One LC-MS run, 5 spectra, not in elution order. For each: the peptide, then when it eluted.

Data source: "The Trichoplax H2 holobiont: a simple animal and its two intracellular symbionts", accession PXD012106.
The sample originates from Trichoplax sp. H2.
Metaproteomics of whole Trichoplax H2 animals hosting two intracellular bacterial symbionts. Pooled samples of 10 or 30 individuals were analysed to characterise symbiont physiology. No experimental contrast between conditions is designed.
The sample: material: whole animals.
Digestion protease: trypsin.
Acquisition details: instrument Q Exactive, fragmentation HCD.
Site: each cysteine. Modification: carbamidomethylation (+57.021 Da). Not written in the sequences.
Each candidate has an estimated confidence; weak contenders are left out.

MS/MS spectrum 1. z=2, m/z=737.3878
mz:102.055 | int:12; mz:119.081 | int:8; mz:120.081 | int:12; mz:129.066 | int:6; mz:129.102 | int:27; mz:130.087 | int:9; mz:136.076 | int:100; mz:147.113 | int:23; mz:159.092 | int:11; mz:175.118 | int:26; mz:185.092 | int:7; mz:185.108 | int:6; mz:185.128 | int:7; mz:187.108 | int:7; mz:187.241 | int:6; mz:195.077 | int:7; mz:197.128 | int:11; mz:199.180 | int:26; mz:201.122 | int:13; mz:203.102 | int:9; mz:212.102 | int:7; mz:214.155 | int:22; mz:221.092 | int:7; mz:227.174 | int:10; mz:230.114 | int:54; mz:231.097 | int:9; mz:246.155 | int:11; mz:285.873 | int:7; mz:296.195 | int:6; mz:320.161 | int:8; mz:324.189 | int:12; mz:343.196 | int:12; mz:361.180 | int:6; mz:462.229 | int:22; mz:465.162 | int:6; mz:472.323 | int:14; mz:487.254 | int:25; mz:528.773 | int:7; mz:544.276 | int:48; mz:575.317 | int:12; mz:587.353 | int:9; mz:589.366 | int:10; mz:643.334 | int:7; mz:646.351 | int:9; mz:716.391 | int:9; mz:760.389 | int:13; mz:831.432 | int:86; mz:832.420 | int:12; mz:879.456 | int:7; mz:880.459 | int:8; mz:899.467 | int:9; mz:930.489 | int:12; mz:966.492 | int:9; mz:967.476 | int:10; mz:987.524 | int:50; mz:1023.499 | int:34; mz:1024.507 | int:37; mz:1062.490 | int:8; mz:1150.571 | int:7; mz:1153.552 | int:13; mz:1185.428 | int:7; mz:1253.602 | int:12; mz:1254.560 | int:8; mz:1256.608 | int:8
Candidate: (pyro)-QIVYGVANAITGER (confidence 99%)
Annotated peaks:
mz:102.055 | int:12 | assignment:immonium E; mz:119.081 | int:8 | assignment:?; mz:120.081 | int:12 | assignment:?; mz:129.066 | int:6 | assignment:?; mz:129.102 | int:27 | assignment:?; mz:130.087 | int:9 | assignment:?; mz:136.076 | int:100 | assignment:immonium Y; mz:147.113 | int:23 | assignment:?; mz:159.092 | int:11 | assignment:?; mz:175.118 | int:26 | assignment:y1; mz:185.092 | int:7 | assignment:?; mz:185.108 | int:6 | assignment:?; mz:185.128 | int:7 | assignment:int AI; mz:187.108 | int:7 | assignment:?; mz:187.241 | int:6 | assignment:?; mz:195.077 | int:7 | assignment:?; mz:197.128 | int:11 | assignment:a2; mz:199.180 | int:26 | assignment:?; mz:201.122 | int:13 | assignment:?; mz:203.102 | int:9 | assignment:?; mz:212.102 | int:7 | assignment:?; mz:214.155 | int:22 | assignment:?; mz:221.092 | int:7 | assignment:int YG; mz:227.174 | int:10 | assignment:?; mz:230.114 | int:54 | assignment:?; mz:231.097 | int:9 | assignment:?; mz:246.155 | int:11 | assignment:?; mz:285.873 | int:7 | assignment:?; mz:296.195 | int:6 | assignment:a3; mz:320.161 | int:8 | assignment:int VYG; mz:324.189 | int:12 | assignment:b3; mz:343.196 | int:12 | assignment:?; mz:361.180 | int:6 | assignment:y3; mz:462.229 | int:22 | assignment:y4; mz:465.162 | int:6 | assignment:?; mz:472.323 | int:14 | assignment:?; mz:487.254 | int:25 | assignment:b4; mz:528.773 | int:7 | assignment:?; mz:544.276 | int:48 | assignment:b5; mz:575.317 | int:12 | assignment:y5; mz:587.353 | int:9 | assignment:?; mz:589.366 | int:10 | assignment:?; mz:643.334 | int:7 | assignment:b6; mz:646.351 | int:9 | assignment:y6; mz:716.391 | int:9 | assignment:?; mz:760.389 | int:13 | assignment:y7; mz:831.432 | int:86 | assignment:y8; mz:832.420 | int:12 | assignment:?; mz:879.456 | int:7 | assignment:?; mz:880.459 | int:8 | assignment:?; mz:899.467 | int:9 | assignment:b9; mz:930.489 | int:12 | assignment:y9; mz:966.492 | int:9 | assignment:?; mz:967.476 | int:10 | assignment:?; mz:987.524 | int:50 | assignment:y10; mz:1023.499 | int:34 | assignment:?; mz:1024.507 | int:37 | assignment:?; mz:1062.490 | int:8 | assignment:?; mz:1150.571 | int:7 | assignment:y11; mz:1153.552 | int:13 | assignment:?; mz:1185.428 | int:7 | assignment:?; mz:1253.602 | int:12 | assignment:?; mz:1254.560 | int:8 | assignment:?; mz:1256.608 | int:8 | assignment:?
Probably co-isolated: TQIVVEDAVTEGSYEDLLAR, charge 3, m/z 736.71; its peaks: 230.114 = b2; 246.155 = y2; 343.196 = b3; 472.323 = y4; 587.353 = y5; 716.391 = y6; 879.456 = y7; 966.492 = y8; 1253.602 = y11
Elution time: 305.6 minutes

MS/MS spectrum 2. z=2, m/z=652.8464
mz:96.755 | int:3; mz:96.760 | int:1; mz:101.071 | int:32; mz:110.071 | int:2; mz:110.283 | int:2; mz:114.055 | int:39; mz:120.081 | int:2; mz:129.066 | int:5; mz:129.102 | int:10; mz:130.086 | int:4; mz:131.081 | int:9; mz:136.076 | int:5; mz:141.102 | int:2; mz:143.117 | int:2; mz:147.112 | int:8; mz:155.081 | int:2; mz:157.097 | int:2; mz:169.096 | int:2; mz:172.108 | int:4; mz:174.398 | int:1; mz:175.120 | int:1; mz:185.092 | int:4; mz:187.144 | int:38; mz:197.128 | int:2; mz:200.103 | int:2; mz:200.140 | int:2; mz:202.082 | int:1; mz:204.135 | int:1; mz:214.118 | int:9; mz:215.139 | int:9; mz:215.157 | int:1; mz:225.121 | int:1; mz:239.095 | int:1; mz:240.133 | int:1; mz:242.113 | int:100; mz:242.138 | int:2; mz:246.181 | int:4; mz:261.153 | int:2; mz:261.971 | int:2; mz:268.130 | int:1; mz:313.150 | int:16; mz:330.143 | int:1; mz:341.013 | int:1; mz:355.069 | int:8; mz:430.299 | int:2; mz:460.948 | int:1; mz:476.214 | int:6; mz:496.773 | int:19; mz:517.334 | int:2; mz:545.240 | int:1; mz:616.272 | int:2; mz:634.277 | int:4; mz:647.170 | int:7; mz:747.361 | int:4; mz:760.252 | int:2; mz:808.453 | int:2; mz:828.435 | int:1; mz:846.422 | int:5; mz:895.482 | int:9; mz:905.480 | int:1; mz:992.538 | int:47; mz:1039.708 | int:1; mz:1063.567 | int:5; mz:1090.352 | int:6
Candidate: (ac)-AQAPSYQSAIVK (confidence 99%)
Annotated peaks:
mz:96.755 | int:3 | assignment:?; mz:96.760 | int:1 | assignment:?; mz:101.071 | int:32 | assignment:immonium Q; mz:110.071 | int:2 | assignment:?; mz:110.283 | int:2 | assignment:?; mz:114.055 | int:39 | assignment:b1; mz:120.081 | int:2 | assignment:?; mz:129.066 | int:5 | assignment:?; mz:129.102 | int:10 | assignment:y1-H2O; mz:130.086 | int:4 | assignment:y1-NH3; mz:131.081 | int:9 | assignment:?; mz:136.076 | int:5 | assignment:immonium Y; mz:141.102 | int:2 | assignment:int AP-CO; mz:143.117 | int:2 | assignment:?; mz:147.112 | int:8 | assignment:y1; mz:155.081 | int:2 | assignment:?; mz:157.097 | int:2 | assignment:int PS-CO; mz:169.096 | int:2 | assignment:int AP; mz:172.108 | int:4 | assignment:int QA-CO; mz:174.398 | int:1 | assignment:?; mz:175.120 | int:1 | assignment:?; mz:185.092 | int:4 | assignment:int PS; mz:187.144 | int:38 | assignment:?; mz:197.128 | int:2 | assignment:?; mz:200.103 | int:2 | assignment:int QA; mz:200.140 | int:2 | assignment:?; mz:202.082 | int:1 | assignment:?; mz:204.135 | int:1 | assignment:?; mz:214.118 | int:9 | assignment:a2; mz:215.139 | int:9 | assignment:?; mz:215.157 | int:1 | assignment:?; mz:225.121 | int:1 | assignment:?; mz:239.095 | int:1 | assignment:?; mz:240.133 | int:1 | assignment:?; mz:242.113 | int:100 | assignment:b2; mz:242.138 | int:2 | assignment:?; mz:246.181 | int:4 | assignment:y2; mz:261.153 | int:2 | assignment:?; mz:261.971 | int:2 | assignment:?; mz:268.130 | int:1 | assignment:?; mz:313.150 | int:16 | assignment:b3; mz:330.143 | int:1 | assignment:?; mz:341.013 | int:1 | assignment:?; mz:355.069 | int:8 | assignment:?; mz:430.299 | int:2 | assignment:y4; mz:460.948 | int:1 | assignment:?; mz:476.214 | int:6 | assignment:int PSYQ; mz:496.773 | int:19 | assignment:y9++; mz:517.334 | int:2 | assignment:y5; mz:545.240 | int:1 | assignment:?; mz:616.272 | int:2 | assignment:?; mz:634.277 | int:4 | assignment:int PSYQSA; mz:647.170 | int:7 | assignment:?; mz:747.361 | int:4 | assignment:?; mz:760.252 | int:2 | assignment:?; mz:808.453 | int:2 | assignment:y7; mz:828.435 | int:1 | assignment:?; mz:846.422 | int:5 | assignment:?; mz:895.482 | int:9 | assignment:y8; mz:905.480 | int:1 | assignment:?; mz:992.538 | int:47 | assignment:y9; mz:1039.708 | int:1 | assignment:?; mz:1063.567 | int:5 | assignment:y10; mz:1090.352 | int:6 | assignment:?
Elution time: 176.0 minutes

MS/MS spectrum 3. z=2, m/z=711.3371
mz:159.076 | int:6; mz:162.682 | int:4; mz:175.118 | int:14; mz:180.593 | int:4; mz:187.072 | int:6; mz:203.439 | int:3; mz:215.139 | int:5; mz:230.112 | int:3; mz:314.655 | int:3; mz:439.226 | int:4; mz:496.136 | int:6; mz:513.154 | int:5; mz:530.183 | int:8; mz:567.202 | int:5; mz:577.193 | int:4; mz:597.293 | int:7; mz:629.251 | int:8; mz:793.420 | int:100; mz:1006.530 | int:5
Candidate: DADNNVPVSATYR (confidence 99%)
Annotated peaks:
mz:159.076 | int:6 | assignment:a2; mz:162.682 | int:4 | assignment:?; mz:175.118 | int:14 | assignment:y1; mz:180.593 | int:4 | assignment:?; mz:187.072 | int:6 | assignment:b2; mz:203.439 | int:3 | assignment:?; mz:215.139 | int:5 | assignment:?; mz:230.112 | int:3 | assignment:?; mz:314.655 | int:3 | assignment:?; mz:439.226 | int:4 | assignment:y3; mz:496.136 | int:6 | assignment:?; mz:513.154 | int:5 | assignment:b5-NH3; mz:530.183 | int:8 | assignment:b5; mz:567.202 | int:5 | assignment:?; mz:577.193 | int:4 | assignment:?; mz:597.293 | int:7 | assignment:y5; mz:629.251 | int:8 | assignment:b6; mz:793.420 | int:100 | assignment:y7; mz:1006.530 | int:5 | assignment:y9
Elution time: 116.3 minutes

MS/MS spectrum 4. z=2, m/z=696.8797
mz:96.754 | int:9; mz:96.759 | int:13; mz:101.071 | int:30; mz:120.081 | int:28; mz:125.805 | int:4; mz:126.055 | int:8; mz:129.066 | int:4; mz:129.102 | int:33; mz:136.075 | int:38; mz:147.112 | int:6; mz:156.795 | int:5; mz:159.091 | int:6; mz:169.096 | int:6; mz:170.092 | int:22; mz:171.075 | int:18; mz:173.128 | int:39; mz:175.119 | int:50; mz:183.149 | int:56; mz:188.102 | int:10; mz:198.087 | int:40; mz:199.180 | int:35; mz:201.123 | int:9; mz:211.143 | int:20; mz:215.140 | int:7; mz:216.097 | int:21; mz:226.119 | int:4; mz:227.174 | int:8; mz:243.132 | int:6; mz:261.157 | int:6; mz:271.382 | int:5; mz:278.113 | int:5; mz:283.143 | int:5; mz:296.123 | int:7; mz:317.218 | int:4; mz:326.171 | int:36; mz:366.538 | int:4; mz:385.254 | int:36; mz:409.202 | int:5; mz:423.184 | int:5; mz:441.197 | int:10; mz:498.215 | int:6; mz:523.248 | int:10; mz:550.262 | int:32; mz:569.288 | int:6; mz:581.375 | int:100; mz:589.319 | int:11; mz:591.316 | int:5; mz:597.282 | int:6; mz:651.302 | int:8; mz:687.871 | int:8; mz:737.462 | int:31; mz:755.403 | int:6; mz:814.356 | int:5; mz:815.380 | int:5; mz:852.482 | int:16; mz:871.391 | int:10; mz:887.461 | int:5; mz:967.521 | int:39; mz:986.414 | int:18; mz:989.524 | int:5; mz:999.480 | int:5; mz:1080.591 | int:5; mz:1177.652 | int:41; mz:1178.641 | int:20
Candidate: QSPIDDGVPVPIR (confidence 99%)
Annotated peaks:
mz:96.754 | int:9 | assignment:?; mz:96.759 | int:13 | assignment:?; mz:101.071 | int:30 | assignment:a1; mz:120.081 | int:28 | assignment:?; mz:125.805 | int:4 | assignment:?; mz:126.055 | int:8 | assignment:?; mz:129.066 | int:4 | assignment:?; mz:129.102 | int:33 | assignment:?; mz:136.075 | int:38 | assignment:?; mz:147.112 | int:6 | assignment:?; mz:156.795 | int:5 | assignment:?; mz:159.091 | int:6 | assignment:?; mz:169.096 | int:6 | assignment:?; mz:170.092 | int:22 | assignment:?; mz:171.075 | int:18 | assignment:?; mz:173.128 | int:39 | assignment:?; mz:175.119 | int:50 | assignment:y1; mz:183.149 | int:56 | assignment:int PI-CO; mz:188.102 | int:10 | assignment:a2; mz:198.087 | int:40 | assignment:b2-H2O; mz:199.180 | int:35 | assignment:?; mz:201.123 | int:9 | assignment:?; mz:211.143 | int:20 | assignment:int PI; mz:215.140 | int:7 | assignment:?; mz:216.097 | int:21 | assignment:b2; mz:226.119 | int:4 | assignment:?; mz:227.174 | int:8 | assignment:?; mz:243.132 | int:6 | assignment:?; mz:261.157 | int:6 | assignment:?; mz:271.382 | int:5 | assignment:?; mz:278.113 | int:5 | assignment:?; mz:283.143 | int:5 | assignment:?; mz:296.123 | int:7 | assignment:b3-NH3; mz:317.218 | int:4 | assignment:?; mz:326.171 | int:36 | assignment:int PID; mz:366.538 | int:4 | assignment:?; mz:385.254 | int:36 | assignment:y3; mz:409.202 | int:5 | assignment:b4-NH3; mz:423.184 | int:5 | assignment:?; mz:441.197 | int:10 | assignment:int PIDD; mz:498.215 | int:6 | assignment:int PIDDG; mz:523.248 | int:10 | assignment:b5-H2O; mz:550.262 | int:32 | assignment:?; mz:569.288 | int:6 | assignment:?; mz:581.375 | int:100 | assignment:y5; mz:589.319 | int:11 | assignment:?; mz:591.316 | int:5 | assignment:?; mz:597.282 | int:6 | assignment:int PIDDGV; mz:651.302 | int:8 | assignment:?; mz:687.871 | int:8 | assignment:prec-H2O++; mz:737.462 | int:31 | assignment:y7; mz:755.403 | int:6 | assignment:?; mz:814.356 | int:5 | assignment:?; mz:815.380 | int:5 | assignment:?; mz:852.482 | int:16 | assignment:y8; mz:871.391 | int:10 | assignment:?; mz:887.461 | int:5 | assignment:?; mz:967.521 | int:39 | assignment:y9; mz:986.414 | int:18 | assignment:?; mz:989.524 | int:5 | assignment:?; mz:999.480 | int:5 | assignment:?; mz:1080.591 | int:5 | assignment:y10; mz:1177.652 | int:41 | assignment:y11; mz:1178.641 | int:20 | assignment:?
Elution time: 209.0 minutes

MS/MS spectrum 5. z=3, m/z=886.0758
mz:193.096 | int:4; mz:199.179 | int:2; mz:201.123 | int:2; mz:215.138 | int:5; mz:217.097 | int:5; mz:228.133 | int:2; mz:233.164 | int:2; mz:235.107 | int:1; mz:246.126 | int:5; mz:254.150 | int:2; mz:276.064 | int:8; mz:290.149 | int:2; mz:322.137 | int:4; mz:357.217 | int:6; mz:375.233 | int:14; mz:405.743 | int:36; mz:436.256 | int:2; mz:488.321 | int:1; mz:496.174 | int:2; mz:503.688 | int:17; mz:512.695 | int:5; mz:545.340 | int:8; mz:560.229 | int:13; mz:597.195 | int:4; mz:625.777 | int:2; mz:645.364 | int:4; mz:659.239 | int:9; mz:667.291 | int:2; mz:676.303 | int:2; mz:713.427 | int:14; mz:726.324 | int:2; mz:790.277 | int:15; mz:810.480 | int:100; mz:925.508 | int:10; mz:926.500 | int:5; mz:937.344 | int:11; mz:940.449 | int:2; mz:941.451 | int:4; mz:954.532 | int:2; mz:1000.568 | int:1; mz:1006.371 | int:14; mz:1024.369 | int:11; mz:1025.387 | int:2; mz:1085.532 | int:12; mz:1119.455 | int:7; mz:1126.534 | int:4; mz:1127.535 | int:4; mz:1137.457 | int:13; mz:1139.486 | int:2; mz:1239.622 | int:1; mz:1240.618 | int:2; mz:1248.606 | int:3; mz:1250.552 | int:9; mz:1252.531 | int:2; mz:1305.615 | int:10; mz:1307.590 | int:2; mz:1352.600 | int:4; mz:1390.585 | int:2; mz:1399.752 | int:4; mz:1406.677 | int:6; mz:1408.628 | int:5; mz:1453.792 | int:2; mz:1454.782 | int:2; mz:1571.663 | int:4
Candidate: HGGEDYMFSLLTGYCDPPAGITVR (confidence 99%)
Annotated peaks:
mz:193.096 | int:4 | assignment:?; mz:199.179 | int:2 | assignment:?; mz:201.123 | int:2 | assignment:int SL; mz:215.138 | int:5 | assignment:int LT; mz:217.097 | int:5 | assignment:int FS-H2O; mz:228.133 | int:2 | assignment:?; mz:233.164 | int:2 | assignment:?; mz:235.107 | int:1 | assignment:int FS; mz:246.126 | int:5 | assignment:?; mz:254.150 | int:2 | assignment:?; mz:276.064 | int:8 | assignment:int CD; mz:290.149 | int:2 | assignment:?; mz:322.137 | int:4 | assignment:int TGY; mz:357.217 | int:6 | assignment:y7++; mz:375.233 | int:14 | assignment:y3; mz:405.743 | int:36 | assignment:y8++; mz:436.256 | int:2 | assignment:int PPAGI; mz:488.321 | int:1 | assignment:y4; mz:496.174 | int:2 | assignment:b5; mz:503.688 | int:17 | assignment:b9-H2O++; mz:512.695 | int:5 | assignment:b9++; mz:545.340 | int:8 | assignment:y5; mz:560.229 | int:13 | assignment:b10-H2O++; mz:597.195 | int:4 | assignment:?; mz:625.777 | int:2 | assignment:b11++; mz:645.364 | int:4 | assignment:?; mz:659.239 | int:9 | assignment:b6; mz:667.291 | int:2 | assignment:b12-H2O++; mz:676.303 | int:2 | assignment:b12++; mz:713.427 | int:14 | assignment:y7; mz:726.324 | int:2 | assignment:?; mz:790.277 | int:15 | assignment:b7; mz:810.480 | int:100 | assignment:y8; mz:925.508 | int:10 | assignment:y9; mz:926.500 | int:5 | assignment:?; mz:937.344 | int:11 | assignment:b8; mz:940.449 | int:2 | assignment:?; mz:941.451 | int:4 | assignment:?; mz:954.532 | int:2 | assignment:?; mz:1000.568 | int:1 | assignment:?; mz:1006.371 | int:14 | assignment:b9-H2O; mz:1024.369 | int:11 | assignment:b9; mz:1025.387 | int:2 | assignment:?; mz:1085.532 | int:12 | assignment:y10; mz:1119.455 | int:7 | assignment:b10-H2O; mz:1126.534 | int:4 | assignment:?; mz:1127.535 | int:4 | assignment:?; mz:1137.457 | int:13 | assignment:b10; mz:1139.486 | int:2 | assignment:?; mz:1239.622 | int:1 | assignment:?; mz:1240.618 | int:2 | assignment:?; mz:1248.606 | int:3 | assignment:y11; mz:1250.552 | int:9 | assignment:b11; mz:1252.531 | int:2 | assignment:?; mz:1305.615 | int:10 | assignment:y12; mz:1307.590 | int:2 | assignment:?; mz:1352.600 | int:4 | assignment:?; mz:1390.585 | int:2 | assignment:b13-H2O; mz:1399.752 | int:4 | assignment:?; mz:1406.677 | int:6 | assignment:y13; mz:1408.628 | int:5 | assignment:b13; mz:1453.792 | int:2 | assignment:?; mz:1454.782 | int:2 | assignment:?; mz:1571.663 | int:4 | assignment:b14
Elution time: 392.8 minutes